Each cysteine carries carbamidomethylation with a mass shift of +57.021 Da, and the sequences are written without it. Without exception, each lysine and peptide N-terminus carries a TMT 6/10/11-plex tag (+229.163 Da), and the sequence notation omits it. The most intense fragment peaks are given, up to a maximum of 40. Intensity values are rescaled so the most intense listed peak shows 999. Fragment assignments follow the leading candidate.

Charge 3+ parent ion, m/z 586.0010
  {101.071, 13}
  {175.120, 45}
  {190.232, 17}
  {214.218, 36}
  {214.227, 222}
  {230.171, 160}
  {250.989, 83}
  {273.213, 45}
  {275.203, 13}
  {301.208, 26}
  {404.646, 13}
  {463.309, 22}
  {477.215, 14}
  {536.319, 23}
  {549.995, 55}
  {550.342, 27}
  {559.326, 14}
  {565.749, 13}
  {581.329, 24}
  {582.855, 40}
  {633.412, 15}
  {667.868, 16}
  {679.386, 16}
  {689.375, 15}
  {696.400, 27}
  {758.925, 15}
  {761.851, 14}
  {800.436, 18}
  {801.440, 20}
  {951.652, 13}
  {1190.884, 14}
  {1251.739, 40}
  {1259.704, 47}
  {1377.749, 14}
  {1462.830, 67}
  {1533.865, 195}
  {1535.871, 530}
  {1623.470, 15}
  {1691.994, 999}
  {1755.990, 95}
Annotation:
463.309 → y2
550.342 → y3
679.386 → y4
582.855 → y6^2
1251.739 → y7
301.208 → b1
273.213 → a1
1755.990 → p
101.071 → Imm-Q
230.171 → intact tag
Plausible peptides:
* AGM[Oxidation]SQKESSK (90%)
Modified residues: oxidation on M3
Elemental formula: C65[13C]12H133N16[15N]3O24S
Theoretical neutral mass: 1754.9805 Da
Matched intensity: 16%
Bonds covered: 6 of 9
Order not fixed by the main ion series: G2-M3, Q5-K6, S9-K10

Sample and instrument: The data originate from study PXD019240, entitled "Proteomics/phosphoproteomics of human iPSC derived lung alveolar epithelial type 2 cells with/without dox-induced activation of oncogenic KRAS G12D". Sample organism: Homo sapiens. The sample: strain: iPSC line with NKX2-1 GFP and SFTPC tdTomato reporters; material: iPSC-derived alveolar epithelial type 2 cells; genotype: doxycycline-inducible KRAS G12D in AAVS1; extract: whole proteome; tmt mix: doxycycline vs vehicle. Digest: trypsin. The measurements were made on Q Exactive HF-X. Charge deconvolution was applied to those fragments whose charge was readable.